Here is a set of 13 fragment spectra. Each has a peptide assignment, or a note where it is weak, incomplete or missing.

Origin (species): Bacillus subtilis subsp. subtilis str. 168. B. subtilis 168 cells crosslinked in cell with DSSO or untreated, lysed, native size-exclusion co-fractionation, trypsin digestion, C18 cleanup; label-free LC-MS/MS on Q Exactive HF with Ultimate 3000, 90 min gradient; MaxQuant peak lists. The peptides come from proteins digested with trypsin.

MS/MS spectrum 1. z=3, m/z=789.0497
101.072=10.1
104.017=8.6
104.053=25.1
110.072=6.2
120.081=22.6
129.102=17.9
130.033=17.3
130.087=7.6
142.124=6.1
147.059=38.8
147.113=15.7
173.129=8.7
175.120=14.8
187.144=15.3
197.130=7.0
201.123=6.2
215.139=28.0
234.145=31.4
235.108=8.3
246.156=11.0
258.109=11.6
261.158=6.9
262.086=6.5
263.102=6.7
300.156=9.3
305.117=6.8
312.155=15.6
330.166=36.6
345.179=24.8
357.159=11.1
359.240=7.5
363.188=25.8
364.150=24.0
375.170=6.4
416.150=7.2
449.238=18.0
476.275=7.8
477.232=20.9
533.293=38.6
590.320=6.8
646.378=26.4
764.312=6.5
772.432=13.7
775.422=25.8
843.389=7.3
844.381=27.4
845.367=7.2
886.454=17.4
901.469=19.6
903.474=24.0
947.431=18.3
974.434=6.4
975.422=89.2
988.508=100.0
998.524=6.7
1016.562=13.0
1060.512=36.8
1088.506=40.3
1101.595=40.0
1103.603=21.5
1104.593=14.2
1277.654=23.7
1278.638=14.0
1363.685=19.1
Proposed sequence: LRGEESN[+0.9840]GMIC[+71.0371]SLQELGIESK
ID confidence: likely
Measured neutral mass: 2364.127 Da
Explained peaks: 147.113 y1+, 234.145 y2+, 363.188 y3+, 476.275 y4+, 533.293 y5+, 646.378 y6+, 775.422 y7+, 903.474 y8+, 1016.562 y9+, 1103.603 y10+, 1277.654 y11+, 844.381 b8+, 975.422 b9+, 1088.506 b10+, 129.102 y1-H2O+, 130.087 y1-NH3+, 345.179 y3-H2O+, 886.454 y8-NH3+, 947.431 a9+, 1060.512 a10+, 300.156 internal ELG, 312.155 internal IES-H2O, 330.166 internal IES, 357.159 internal IC[+71.0371]S-H2O, 375.170 internal IC[+71.0371]S, 101.072 imm. Q, 104.053 imm. M

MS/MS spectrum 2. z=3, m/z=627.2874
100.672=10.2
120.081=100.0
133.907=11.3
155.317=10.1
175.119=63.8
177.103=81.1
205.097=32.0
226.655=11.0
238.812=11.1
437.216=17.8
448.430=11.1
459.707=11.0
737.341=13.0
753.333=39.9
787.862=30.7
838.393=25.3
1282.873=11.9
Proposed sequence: GFTTELEVVEGMQFDR with a sodium ion in place of a proton (+21.982 Da); the site is not settled
ID confidence: possible
Measured neutral mass: 1878.840 Da
Explained peaks: 175.119 y1+, 437.216 y3+, 753.333 y6+, 737.341 y12++, 787.862 y13++, 838.393 y14++, 205.097 b2+, 177.103 a2+, 120.081 imm. F

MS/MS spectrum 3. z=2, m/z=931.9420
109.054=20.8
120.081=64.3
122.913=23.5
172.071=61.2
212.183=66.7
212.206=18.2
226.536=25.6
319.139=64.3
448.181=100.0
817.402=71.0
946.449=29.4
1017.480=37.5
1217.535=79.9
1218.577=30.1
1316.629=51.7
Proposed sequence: NGFEVVAEAEN(deam)GAQAVEK
ID confidence: likely
Lower-ranked matches: NGFEVVAEAENGAQ(deam)AVEK (unlikely)
These differ only in where the modification sits.
Measured neutral mass: 1861.869 Da
Explained peaks, taking the likeliest candidate: 817.402 y8+, 946.449 y9+, 1017.480 y10+, 1316.629 y13+, 172.071 b2+, 319.139 b3+, 448.181 b4+, 120.081 imm. F

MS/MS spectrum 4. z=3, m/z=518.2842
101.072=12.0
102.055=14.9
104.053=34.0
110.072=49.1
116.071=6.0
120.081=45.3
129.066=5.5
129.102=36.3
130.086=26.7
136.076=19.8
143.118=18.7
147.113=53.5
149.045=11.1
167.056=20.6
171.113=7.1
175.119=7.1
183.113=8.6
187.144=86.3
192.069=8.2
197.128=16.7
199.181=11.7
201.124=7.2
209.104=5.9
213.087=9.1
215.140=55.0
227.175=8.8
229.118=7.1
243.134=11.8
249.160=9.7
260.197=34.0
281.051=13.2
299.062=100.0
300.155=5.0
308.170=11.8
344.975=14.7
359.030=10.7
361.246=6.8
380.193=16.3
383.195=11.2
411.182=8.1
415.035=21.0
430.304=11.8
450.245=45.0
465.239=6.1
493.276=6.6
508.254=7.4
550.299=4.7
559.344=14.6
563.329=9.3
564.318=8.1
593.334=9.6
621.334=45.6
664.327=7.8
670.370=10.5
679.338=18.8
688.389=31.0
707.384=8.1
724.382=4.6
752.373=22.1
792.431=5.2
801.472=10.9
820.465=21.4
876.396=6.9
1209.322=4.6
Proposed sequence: no peptide assigned
Measured neutral mass: 1551.831 Da

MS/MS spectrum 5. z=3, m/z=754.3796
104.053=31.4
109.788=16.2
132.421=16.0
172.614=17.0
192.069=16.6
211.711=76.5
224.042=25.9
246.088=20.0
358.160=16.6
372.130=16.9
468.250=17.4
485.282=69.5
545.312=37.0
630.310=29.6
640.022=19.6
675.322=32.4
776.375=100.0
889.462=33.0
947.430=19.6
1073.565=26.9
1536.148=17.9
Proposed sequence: MNSVDLTADLQALLTC[+71.0371]P[+15.9949]NVR
ID confidence: unlikely
Measured neutral mass: 2260.117 Da
Explained peaks: 675.322 y5+, 776.375 y6+, 889.462 y7+, 1073.565 y9+, 246.088 b2+, 947.430 b9+, 104.053 imm. M

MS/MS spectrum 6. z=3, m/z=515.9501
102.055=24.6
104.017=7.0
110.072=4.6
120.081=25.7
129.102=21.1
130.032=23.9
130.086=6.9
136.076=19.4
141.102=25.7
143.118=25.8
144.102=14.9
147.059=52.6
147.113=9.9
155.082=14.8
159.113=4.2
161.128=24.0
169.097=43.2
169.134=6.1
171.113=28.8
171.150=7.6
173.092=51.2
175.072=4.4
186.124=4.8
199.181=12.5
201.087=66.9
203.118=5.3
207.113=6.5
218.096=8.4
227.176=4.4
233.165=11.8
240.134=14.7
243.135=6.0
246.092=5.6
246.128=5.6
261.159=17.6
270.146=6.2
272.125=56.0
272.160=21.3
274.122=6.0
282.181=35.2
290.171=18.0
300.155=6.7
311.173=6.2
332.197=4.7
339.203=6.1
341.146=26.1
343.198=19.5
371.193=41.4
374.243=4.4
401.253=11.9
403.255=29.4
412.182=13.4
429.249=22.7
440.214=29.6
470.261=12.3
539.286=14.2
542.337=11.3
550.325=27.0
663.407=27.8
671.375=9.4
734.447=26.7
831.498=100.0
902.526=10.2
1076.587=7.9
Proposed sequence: AEAVVC[+71.0371]APALFLE[+14.0157]K
ID confidence: possible
Measured neutral mass: 1544.828 Da
Explained peaks: 147.113 y1+, 290.171 y2+, 403.255 y3+, 550.325 y4+, 663.407 y5+, 734.447 y6+, 831.498 y7+, 1076.587 y9+, 201.087 b2+, 272.125 b3+, 371.193 b4+, 470.261 b5+, 129.102 y1-H2O+, 130.086 y1-NH3+, 272.160 y2-H2O+, 173.092 a2+, 343.198 a4+, 141.102 internal AP-CO, 143.118 internal AV-CO, 169.097 internal AP, 171.113 internal AV, 218.096 internal C[+71.0371]A-CO, 233.165 internal LF-CO, 240.134 internal APA, 246.092 internal C[+71.0371]A, 246.128 internal VC[+71.0371]-CO, 261.159 internal LF, 274.122 internal VC[+71.0371], 282.181 internal PAL, 300.155 internal EAV, 332.197 internal ALF, 374.243 internal LFL, 429.249 internal PALF, 542.337 internal PALFL, 102.055 imm. E, 120.081 imm. F

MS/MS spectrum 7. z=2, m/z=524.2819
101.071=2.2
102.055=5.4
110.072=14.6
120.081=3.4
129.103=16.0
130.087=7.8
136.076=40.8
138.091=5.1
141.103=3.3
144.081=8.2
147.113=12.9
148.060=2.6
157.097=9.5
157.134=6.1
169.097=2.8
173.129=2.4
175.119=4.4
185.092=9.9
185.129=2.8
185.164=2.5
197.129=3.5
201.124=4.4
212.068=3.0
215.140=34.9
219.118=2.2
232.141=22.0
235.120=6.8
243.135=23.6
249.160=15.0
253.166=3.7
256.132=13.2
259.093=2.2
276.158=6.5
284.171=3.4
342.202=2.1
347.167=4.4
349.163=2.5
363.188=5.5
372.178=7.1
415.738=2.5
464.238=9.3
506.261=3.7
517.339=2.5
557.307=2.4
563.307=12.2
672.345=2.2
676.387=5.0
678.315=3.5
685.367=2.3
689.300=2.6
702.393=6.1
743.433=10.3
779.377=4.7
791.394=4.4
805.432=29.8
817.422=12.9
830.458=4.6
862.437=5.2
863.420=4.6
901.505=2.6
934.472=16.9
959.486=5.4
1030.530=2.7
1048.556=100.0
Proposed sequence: unknown
Measured neutral mass: 1046.549 Da

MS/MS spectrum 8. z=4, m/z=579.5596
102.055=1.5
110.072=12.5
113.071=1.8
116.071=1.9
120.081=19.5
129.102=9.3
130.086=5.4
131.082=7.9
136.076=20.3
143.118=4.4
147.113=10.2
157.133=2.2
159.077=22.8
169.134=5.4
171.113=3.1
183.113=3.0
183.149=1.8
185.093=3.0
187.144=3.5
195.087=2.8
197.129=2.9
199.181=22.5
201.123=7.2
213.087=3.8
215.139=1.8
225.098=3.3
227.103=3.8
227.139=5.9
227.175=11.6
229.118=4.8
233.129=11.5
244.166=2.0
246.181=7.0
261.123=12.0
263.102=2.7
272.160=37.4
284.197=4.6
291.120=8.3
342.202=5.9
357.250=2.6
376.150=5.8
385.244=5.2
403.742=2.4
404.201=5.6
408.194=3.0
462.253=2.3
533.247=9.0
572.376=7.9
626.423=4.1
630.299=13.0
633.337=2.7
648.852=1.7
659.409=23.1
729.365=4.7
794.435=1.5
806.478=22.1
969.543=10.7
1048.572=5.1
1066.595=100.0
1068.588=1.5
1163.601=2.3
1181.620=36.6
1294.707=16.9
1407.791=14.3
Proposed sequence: HH(ox)IEPVVTISHYEMPLGLVK
ID confidence: unlikely
Lower-ranked matches: H(ox)HIEPVVTISHYEMPLGLVK (unlikely)
These differ only in where the modification sits.
Measured neutral mass: 2314.209 Da
Explained peaks, taking the likeliest candidate: 147.113 y1+, 246.181 y2+, 626.423 y6+, 291.120 b2+, 404.201 b3+, 533.247 b4+, 630.299 b5+, 729.365 b6+, 129.102 y1-H2O+, 130.086 y1-NH3+, 102.055 imm. E, 110.072 imm. H, 136.076 imm. Y

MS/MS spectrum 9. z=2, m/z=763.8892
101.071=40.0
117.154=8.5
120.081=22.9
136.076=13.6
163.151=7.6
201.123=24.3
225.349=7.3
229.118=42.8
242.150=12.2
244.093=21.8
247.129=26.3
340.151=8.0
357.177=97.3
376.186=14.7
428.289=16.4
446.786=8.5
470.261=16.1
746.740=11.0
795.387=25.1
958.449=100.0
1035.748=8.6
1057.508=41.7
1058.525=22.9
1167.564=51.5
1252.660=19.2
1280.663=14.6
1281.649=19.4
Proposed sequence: IDQLVYGLENIID + a sodium ion in place of a proton (+21.982 Da) (site open)
ID confidence: probable
Measured neutral mass: 1525.764 Da
Explained peaks: 247.129 y2+, 795.387 y7+, 958.449 y8+, 1057.508 y9+, 229.118 b2+, 357.177 b3+, 470.261 b4+, 1167.564 b10+, 340.151 b3-NH3+, 201.123 a2+, 242.150 internal QL, 244.093 internal DQ, 101.071 imm. Q, 136.076 imm. Y

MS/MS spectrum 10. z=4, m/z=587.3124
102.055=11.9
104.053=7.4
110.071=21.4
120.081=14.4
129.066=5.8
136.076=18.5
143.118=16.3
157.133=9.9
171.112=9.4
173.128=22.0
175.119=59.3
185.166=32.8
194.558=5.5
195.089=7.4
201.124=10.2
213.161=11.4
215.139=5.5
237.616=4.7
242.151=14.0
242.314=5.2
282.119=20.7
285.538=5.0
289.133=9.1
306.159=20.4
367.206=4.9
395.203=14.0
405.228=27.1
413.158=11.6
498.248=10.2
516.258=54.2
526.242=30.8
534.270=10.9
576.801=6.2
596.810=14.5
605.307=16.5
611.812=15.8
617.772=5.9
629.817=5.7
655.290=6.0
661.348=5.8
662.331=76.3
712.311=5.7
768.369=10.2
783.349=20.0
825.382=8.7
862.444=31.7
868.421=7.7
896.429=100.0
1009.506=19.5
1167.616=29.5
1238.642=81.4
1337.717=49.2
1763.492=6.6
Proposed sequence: no confident match
Measured neutral mass: 2345.220 Da

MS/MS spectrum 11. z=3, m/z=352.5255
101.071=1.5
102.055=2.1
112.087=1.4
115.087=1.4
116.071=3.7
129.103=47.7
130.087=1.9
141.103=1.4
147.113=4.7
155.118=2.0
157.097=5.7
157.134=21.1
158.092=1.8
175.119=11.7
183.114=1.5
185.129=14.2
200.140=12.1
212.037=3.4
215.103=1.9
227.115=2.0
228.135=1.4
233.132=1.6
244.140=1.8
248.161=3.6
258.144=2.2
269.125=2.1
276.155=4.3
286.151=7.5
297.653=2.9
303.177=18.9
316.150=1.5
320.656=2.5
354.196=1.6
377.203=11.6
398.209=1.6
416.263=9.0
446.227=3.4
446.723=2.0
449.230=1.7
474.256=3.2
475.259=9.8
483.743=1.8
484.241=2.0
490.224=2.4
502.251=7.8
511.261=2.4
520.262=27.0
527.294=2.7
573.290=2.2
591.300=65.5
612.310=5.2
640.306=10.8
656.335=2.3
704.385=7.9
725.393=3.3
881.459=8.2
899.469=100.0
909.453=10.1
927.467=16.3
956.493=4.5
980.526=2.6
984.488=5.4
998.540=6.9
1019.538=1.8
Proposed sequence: GVSRE(-h2o)EIQR
ID confidence: possible
Lower-ranked matches: GVS(-h2o)REEIQR (unlikely); GVSREE(-h2o)IQR (unlikely)
These differ only in where the modification sits.
Measured neutral mass: 1054.555 Da
Explained peaks, taking the likeliest candidate: 175.119 y1+, 303.177 y2+, 416.263 y3+, 656.335 y5+, 899.469 y7+, 998.540 y8+, 157.097 b2+, 511.261 b5+, 640.306 b6+, 320.656 b6++, 377.203 b7++, 158.092 y1-NH3+, 286.151 y2-NH3+, 527.294 y4-H2O+, 398.209 y6-NH3++, 980.526 y8-H2O+, 129.103 a2+, 612.310 a6+, 244.140 internal SR, 101.071 imm. Q, 102.055 imm. E, 112.087 imm. R-NH3

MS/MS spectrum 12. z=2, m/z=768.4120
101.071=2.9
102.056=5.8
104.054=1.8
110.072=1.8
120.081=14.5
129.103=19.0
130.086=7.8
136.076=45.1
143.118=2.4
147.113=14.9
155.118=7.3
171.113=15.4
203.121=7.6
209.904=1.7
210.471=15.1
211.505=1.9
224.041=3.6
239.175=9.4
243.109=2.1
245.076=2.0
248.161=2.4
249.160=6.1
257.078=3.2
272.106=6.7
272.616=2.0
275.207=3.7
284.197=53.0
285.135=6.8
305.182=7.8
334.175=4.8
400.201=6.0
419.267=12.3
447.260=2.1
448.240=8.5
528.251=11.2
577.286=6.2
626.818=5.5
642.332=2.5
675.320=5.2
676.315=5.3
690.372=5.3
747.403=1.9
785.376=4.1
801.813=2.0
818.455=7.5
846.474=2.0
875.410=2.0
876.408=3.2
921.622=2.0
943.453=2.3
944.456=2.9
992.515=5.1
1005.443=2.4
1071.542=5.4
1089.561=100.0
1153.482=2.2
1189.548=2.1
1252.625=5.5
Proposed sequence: LGLYPC[+71.0371]KLEE[+14.0157]GTK
ID confidence: possible
Measured neutral mass: 1534.809 Da
Explained peaks: 147.113 y1+, 248.161 y2+, 305.182 y3+, 448.240 y4+, 577.286 y5+, 690.372 y6+, 818.455 y7+, 992.515 y8+, 1089.561 y9+, 1252.625 y10+, 626.818 y10++, 171.113 b2+, 284.197 b3+, 447.260 b4+, 129.103 y1-H2O+, 130.086 y1-NH3+, 1071.542 b9-NH3+, 143.118 a2+, 419.267 a4+, 272.106 internal PC[+71.0371], 334.175 internal GLY, 400.201 internal PC[+71.0371]K, 642.332 internal PC[+71.0371]KLE, 102.056 imm. E, 136.076 imm. Y

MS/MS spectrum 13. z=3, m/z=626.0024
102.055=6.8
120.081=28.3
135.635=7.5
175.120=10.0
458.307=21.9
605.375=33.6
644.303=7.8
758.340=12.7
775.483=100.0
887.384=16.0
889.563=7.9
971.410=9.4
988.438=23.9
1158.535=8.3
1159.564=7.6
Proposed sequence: no peptide assigned
Measured neutral mass: 1874.985 Da